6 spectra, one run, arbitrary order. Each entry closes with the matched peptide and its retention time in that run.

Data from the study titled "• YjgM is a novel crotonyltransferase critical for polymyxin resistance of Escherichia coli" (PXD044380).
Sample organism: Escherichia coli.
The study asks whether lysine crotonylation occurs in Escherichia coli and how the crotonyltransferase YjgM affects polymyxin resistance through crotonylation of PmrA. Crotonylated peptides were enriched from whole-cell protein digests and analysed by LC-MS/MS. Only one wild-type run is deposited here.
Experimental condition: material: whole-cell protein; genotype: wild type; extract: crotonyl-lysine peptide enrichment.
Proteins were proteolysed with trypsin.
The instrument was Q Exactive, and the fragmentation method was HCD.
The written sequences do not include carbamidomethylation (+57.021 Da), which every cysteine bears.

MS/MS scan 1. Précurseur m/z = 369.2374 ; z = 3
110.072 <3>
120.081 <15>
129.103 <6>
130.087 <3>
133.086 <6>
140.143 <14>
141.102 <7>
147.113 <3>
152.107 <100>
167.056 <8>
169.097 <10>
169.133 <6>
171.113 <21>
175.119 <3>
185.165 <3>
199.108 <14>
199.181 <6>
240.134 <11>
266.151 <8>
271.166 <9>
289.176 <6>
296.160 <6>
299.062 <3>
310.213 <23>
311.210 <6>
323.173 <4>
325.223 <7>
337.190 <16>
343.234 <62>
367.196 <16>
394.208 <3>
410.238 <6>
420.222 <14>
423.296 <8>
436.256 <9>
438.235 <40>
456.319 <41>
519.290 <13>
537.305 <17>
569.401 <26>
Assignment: TPPAAVLLK[Crotonyl]K
Reliability: 0.99
What each peak is: 343.234 y2, 456.319 y3, 438.235 b5, 569.401 y4, 310.213 internal LK[Crotonyl], 171.113 a2, 537.305 b6, 337.190 internal PPAA, 367.196 b4, 199.108 b2, 420.222 b5-H2O, 519.290 b6-H2O, 240.134 internal PAA, 169.097 internal PA, 436.256 internal PPAAV, 423.296 internal LLK[Crotonyl], 266.151 internal PPA, 141.102 internal PA-CO, 325.223 y2-H2O, 296.160 b3, 410.238 a5, 129.103 y1-H2O, 147.113 y1, 130.087 y1-NH3
Eluted at 24.7 min

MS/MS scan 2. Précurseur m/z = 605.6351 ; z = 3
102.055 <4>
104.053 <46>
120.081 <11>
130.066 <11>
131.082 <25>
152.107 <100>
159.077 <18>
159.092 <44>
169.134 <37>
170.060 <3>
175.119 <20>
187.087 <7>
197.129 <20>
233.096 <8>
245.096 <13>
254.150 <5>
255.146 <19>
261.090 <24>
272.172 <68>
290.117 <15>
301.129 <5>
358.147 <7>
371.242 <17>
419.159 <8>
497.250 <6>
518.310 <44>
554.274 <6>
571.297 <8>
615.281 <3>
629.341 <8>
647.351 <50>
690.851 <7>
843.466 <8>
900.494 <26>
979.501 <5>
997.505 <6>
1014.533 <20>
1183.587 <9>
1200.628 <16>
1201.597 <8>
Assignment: SAMEPVWNGK[Crotonyl]EFVPR
Reliability: 0.99
What each peak is: 272.172 y2, 647.351 y5, 104.053 imm. M, 159.092 imm. W, 518.310 y4, 169.134 internal PV-CO, 900.494 y7, 131.082 a2, 261.090 internal ME, 197.129 internal PV, 175.119 y1, 1014.533 y8, 255.146 y2-NH3, 159.077 b2, 371.242 y3, 290.117 b3, 120.081 imm. F, 1183.587 y9-NH3, 843.466 y6, 233.096 internal ME-CO, 419.159 b4, 629.341 y5-H2O, 554.274 internal WNGK[Crotonyl], 497.250 internal PVWN, 997.505 y8-NH3, 301.129 internal WN, 254.150 internal GK[Crotonyl], 102.055 imm. E, 615.281 b6
Eluted at 38.0 min

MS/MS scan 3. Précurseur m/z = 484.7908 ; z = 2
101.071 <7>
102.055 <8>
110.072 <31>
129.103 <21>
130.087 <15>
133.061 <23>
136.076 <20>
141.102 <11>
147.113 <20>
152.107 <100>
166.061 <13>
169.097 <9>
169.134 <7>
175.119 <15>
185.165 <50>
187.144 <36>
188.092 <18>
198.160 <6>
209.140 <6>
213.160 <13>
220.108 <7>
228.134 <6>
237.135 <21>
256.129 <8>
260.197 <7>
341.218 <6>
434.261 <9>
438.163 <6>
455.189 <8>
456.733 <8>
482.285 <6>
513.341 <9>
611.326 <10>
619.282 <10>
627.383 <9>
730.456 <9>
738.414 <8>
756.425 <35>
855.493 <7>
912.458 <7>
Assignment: LVENGK[Crotonyl]LK
Reliability: 0.99
What each peak is: 185.165 a2, 756.425 y6, 129.103 y1-H2O, 147.113 y1, 130.087 y1-NH3, 213.160 b2, 627.383 y5, 513.341 y4, 102.055 imm. E, 738.414 y6-H2O, 855.493 y7, 260.197 y2
Eluted at 9.0 min

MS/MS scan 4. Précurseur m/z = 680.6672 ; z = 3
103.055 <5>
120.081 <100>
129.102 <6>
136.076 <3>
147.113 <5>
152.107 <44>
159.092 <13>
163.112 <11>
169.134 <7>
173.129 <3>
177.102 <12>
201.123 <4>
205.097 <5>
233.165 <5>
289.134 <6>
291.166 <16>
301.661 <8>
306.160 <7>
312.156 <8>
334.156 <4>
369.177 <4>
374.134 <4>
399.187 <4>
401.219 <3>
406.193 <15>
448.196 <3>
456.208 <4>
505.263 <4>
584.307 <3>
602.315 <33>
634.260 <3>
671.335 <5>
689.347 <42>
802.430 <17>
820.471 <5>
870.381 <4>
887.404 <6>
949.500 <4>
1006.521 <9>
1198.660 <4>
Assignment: WFNADK[Crotonyl]GFGFISPVDGSK
Reliability: 0.99
What each peak is: 120.081 imm. F, 689.347 y7, 602.315 y6, 802.430 y8, 291.166 y3, 406.193 y4, 159.092 imm. W, 177.102 internal GF-CO, 1006.521 y10, 301.661 y6^2, 312.156 internal DK[Crotonyl], 306.160 a2, 129.102 y1-H2O, 887.404 b7, 205.097 internal GF, 671.335 y7-H2O, 147.113 y1, 334.156 b2, 399.187 internal SPVD, 870.381 b7-NH3, 505.263 y5, 949.500 y9, 369.177 internal DK[Crotonyl]G, 201.123 internal IS, 456.208 internal PVDGS, 634.260 b5, 448.196 b3, 401.219 internal K[Crotonyl]GF, 584.307 y6-H2O, 173.129 internal IS-CO
Eluted at 47.3 min

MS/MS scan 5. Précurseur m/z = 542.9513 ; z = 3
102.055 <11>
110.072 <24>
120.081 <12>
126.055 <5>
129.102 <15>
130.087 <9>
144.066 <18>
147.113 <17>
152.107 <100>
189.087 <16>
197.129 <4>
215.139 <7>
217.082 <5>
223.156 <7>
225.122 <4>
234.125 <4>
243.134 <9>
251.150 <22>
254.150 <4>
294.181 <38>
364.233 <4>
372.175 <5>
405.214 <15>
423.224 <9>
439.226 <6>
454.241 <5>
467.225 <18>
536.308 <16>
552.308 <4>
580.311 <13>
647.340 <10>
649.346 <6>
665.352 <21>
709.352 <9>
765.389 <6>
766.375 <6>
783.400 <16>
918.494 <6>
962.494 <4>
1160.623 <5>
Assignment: DTLHLEGK[Crotonyl]ELEFK
Reliability: 0.99
What each peak is: 294.181 y2, 110.072 imm. H, 251.150 internal LH, 665.352 y5, 467.225 b4, 147.113 y1, 536.308 y4, 189.087 a2, 129.102 y1-H2O, 405.214 y3-H2O, 580.311 b5, 120.081 imm. F, 102.055 imm. E, 647.340 y5-H2O, 130.087 y1-NH3, 709.352 b6, 243.134 internal LE, 423.224 y3, 223.156 internal LH-CO, 215.139 internal TL, 766.375 b7, 918.494 y7, 649.346 y10^2, 217.082 b2, 1160.623 y9, 372.175 internal ELE, 197.129 internal TL-H2O, 364.233 internal LHL, 254.150 internal GK[Crotonyl], 962.494 b8, 225.122 internal LE-H2O
Eluted at 33.0 min

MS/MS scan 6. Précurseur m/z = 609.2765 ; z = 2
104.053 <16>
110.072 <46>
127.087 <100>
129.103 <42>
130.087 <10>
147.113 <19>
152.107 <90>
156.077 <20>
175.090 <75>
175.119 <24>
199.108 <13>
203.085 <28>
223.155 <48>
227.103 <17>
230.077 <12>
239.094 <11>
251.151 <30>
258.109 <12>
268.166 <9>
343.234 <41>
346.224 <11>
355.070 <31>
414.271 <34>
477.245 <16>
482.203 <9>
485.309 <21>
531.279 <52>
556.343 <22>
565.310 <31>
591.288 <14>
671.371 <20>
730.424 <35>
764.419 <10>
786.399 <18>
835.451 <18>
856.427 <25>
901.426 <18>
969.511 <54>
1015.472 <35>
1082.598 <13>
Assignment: AMNDDDAAAK[Crotonyl]K
Reliability: 0.99
What each peak is: 175.090 a2, 129.103 y1-H2O, 343.234 y2, 1015.472 y9, 414.271 y3, 203.085 b2, 556.343 y5, 485.309 y4, 671.371 y6, 147.113 y1, 901.426 y8, 786.399 y7, 104.053 imm. M, 258.109 internal DAA, 130.087 y1-NH3
Eluted at 4.5 min